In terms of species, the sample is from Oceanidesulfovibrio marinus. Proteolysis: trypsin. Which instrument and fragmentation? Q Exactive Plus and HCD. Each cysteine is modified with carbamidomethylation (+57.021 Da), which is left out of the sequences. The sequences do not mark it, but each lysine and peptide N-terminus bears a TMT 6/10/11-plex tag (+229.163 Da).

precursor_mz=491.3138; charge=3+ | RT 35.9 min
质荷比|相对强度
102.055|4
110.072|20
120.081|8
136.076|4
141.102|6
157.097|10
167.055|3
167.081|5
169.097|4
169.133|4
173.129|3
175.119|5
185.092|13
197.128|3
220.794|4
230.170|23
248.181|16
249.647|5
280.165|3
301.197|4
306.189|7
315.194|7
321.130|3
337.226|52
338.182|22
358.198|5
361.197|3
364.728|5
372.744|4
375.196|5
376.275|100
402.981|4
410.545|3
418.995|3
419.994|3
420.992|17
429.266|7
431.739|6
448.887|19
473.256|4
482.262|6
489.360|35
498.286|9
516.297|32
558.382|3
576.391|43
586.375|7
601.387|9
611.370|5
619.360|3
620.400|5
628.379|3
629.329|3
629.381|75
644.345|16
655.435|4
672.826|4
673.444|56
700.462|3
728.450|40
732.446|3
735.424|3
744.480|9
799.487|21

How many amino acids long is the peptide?
Number of residues: 10.

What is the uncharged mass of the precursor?
1470.920 Da, found by subtracting 1.00728 from the m/z and multiplying the difference by 3.

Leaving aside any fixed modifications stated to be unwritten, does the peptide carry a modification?
The answer is no.

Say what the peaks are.
376.275 = y1+ +K; 489.360 = y2+ +L; 576.391 = y3+ +S; 673.444 = y4+ +P; 337.226 = y4++; 744.480 = y5+ +A; 372.744 = y5++; 429.266 = b2+ +AQ; 516.297 = b3+ +S; 629.381 = b4+ +L; 728.450 = b5+ +V; 799.487 = b6+ +A; 558.382 = y3-H2O+; 655.435 = y4-H2O+; 498.286 = b3-H2O+; 611.370 = b4-H2O+; 601.387 = a4+; 141.102 = int. AP-CO; 157.097 = int. PS-CO; 167.081 = int. PS-H2O; 169.097 = int. AP; 185.092 = int. PS; 230.170 = intact tag

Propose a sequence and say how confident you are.
* AQSLVAPSLK - 0.99

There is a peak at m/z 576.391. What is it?
m/z 576.391 is labelled y3+, which refers to the last 3 residues (SLK), charge 1+.

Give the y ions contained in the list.
y1, y2, y3, y4 and y5.

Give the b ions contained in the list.
b2, b3, b4, b5 and b6.